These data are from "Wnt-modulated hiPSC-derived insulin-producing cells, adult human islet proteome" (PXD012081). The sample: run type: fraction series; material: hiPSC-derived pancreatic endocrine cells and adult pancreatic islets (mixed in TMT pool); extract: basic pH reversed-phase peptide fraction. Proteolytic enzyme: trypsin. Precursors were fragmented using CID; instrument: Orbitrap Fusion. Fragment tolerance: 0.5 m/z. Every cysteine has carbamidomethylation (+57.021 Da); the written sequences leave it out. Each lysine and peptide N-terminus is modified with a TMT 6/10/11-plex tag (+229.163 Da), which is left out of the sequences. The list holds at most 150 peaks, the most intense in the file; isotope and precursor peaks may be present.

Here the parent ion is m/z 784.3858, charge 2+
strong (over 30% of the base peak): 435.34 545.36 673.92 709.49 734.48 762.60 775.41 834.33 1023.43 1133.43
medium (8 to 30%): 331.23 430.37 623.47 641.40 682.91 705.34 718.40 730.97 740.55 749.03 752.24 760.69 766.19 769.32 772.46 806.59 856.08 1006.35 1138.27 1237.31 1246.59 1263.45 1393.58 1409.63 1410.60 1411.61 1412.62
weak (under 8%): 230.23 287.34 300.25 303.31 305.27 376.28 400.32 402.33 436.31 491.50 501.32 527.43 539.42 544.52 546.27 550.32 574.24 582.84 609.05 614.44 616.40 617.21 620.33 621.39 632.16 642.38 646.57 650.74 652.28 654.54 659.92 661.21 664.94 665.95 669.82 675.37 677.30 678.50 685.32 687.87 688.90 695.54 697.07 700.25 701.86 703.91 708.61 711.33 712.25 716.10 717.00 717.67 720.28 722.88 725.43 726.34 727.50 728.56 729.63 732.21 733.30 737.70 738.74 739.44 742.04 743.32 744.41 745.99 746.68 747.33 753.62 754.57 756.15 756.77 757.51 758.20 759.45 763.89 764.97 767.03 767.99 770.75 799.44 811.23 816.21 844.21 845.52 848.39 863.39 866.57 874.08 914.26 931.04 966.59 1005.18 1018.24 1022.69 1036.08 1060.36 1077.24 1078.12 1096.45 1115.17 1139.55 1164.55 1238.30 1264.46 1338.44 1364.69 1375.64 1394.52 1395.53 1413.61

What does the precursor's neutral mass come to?
The expression (m/z − 1.00728) × 2 evaluates to 1566.757 Da.

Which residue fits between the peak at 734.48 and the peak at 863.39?
The spacing of 128.91 matches glutamate (E), whose residue mass is 129.04.

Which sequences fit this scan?
TVDCEPSDLFR, probability 0.99

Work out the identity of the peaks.
1023.43 (y8); 1133.43 (b8); 734.48 (y6); 545.36 (b3); 834.33 (b5); 435.34 (y3); 775.41 (prec-H2O(2+)); 1138.27 (y9); 1393.58 (b10); 1237.31 (y10); 1246.59 (b9); 1006.35 (y8-NH3); 705.34 (b4); 430.37 (b2); 331.23 (b1); 546.27 (b3 iso1); 863.39 (y7); 677.30 (a4); 436.31 (y3 iso1); 1394.52 (b10 iso1); 1238.30 (y10 iso1); 1375.64 (b10-H2O); 402.33 (a2); 550.32 (y4)

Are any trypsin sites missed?
Count: 0.

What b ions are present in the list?
b1, b2, b3, b4, b5, b8, b9 and b10.

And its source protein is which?
Phosphatidate cytidylyltransferase 2 (CDS2, O95674), residues 301 to 311.